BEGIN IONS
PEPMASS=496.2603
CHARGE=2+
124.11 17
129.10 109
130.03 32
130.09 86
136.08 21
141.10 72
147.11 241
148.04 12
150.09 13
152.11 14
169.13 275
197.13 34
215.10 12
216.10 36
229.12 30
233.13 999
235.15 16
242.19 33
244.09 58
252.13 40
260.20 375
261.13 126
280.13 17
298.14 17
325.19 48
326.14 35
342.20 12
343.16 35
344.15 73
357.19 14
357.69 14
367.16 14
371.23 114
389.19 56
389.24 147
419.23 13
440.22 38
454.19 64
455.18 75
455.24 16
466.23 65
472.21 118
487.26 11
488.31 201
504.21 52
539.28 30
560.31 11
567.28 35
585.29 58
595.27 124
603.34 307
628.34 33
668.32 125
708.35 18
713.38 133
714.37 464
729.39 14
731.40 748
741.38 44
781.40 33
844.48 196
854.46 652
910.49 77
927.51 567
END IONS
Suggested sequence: M(ox)IQDVELK (prob. 99%)
Chemical formula: C42H74N10O15S
Monoisotopic mass: 990.5056 Da
Precursor error: +0.5 ppm
Explained intensity: 67%
Bond coverage: 7 of 7
Protein match: glutamate synthase (NADH) (LOC113502498, A0A7E5WIC2)
Protein's organism: Trichoplusia ni
Measured neutral mass: 990.506 Da
Order taken from the database: none
Assignments: 129.10 y1-H2O+, 130.09 y1-NH3+, 147.11 y1+, 197.13 b2-CH4SO+, 215.10 internal DV, 229.12 internal VE, 233.13 a2+, 242.19 y2-H2O+, 244.09 internal QD, 260.20 y2+, 261.13 b2+, 325.19 b3-CH4SO+, 326.14 internal DVE-H2O, 342.20 internal VEL, 343.16 internal QDV, 344.15 internal DVE, 357.69 y6-NH3++, 371.23 y3-H2O+, 389.19 b3+, 389.24 y3+, 440.22 b4-CH4SO+, 472.21 internal QDVE, 488.31 y4+, 504.21 b4+, 539.28 b5-CH4SO+, 603.34 y5+, 668.32 b6-CH4SO+, 713.38 y6-H2O+, 714.37 y6-NH3+, 731.40 y6+, 844.48 y7+

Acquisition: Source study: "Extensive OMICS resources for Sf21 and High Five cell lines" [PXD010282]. The study's record names Spodoptera frugiperda and Trichoplusia ni. Sample conditions: strain: High Five; material: cells; extract: tryptic peptides, high pH reversed-phase prefractionated; method: MaxQuant Andromeda peak list, HCD FTMS. The peptides come from proteins digested with trypsin. Charge deconvolution was applied to those fragments whose charge was readable.